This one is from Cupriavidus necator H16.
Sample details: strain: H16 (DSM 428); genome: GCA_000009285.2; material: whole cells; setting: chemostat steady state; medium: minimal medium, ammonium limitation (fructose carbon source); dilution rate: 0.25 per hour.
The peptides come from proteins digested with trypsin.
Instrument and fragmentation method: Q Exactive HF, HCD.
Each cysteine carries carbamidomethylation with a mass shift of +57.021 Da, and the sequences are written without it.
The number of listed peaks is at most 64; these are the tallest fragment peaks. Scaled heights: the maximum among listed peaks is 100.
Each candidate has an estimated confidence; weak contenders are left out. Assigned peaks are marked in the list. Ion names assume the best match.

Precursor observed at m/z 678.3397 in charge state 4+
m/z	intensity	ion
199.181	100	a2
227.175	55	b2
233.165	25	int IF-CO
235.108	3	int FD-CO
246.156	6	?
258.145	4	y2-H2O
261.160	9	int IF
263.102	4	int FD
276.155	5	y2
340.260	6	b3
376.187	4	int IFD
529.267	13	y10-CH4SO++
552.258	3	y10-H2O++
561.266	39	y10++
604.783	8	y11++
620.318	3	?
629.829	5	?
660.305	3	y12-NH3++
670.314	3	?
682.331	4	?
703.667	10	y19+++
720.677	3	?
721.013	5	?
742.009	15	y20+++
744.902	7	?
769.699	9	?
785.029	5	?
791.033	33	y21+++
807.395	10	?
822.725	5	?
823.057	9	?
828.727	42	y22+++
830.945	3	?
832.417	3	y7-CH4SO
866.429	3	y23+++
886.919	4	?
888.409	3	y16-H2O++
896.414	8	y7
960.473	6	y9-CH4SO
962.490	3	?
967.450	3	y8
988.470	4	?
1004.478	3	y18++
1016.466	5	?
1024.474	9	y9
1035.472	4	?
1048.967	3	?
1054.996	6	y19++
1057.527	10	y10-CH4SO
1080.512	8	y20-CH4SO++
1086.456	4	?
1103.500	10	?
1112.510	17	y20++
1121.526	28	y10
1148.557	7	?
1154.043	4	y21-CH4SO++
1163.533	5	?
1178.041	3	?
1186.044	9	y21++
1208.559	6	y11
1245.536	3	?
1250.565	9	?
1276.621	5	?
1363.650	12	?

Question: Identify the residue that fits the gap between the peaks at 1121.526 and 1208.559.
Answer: With a residue mass of 87.032, serine (S) matches the gap of 87.033.

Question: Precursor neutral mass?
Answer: 2709.330 Da, where the mass equals 4 times (m/z − 1.00728).

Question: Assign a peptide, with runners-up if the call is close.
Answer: LIIFDTTLRDGEQSPGASM(+15.99)TREEK
Confidence in the match: confident
Runners-up: none in contention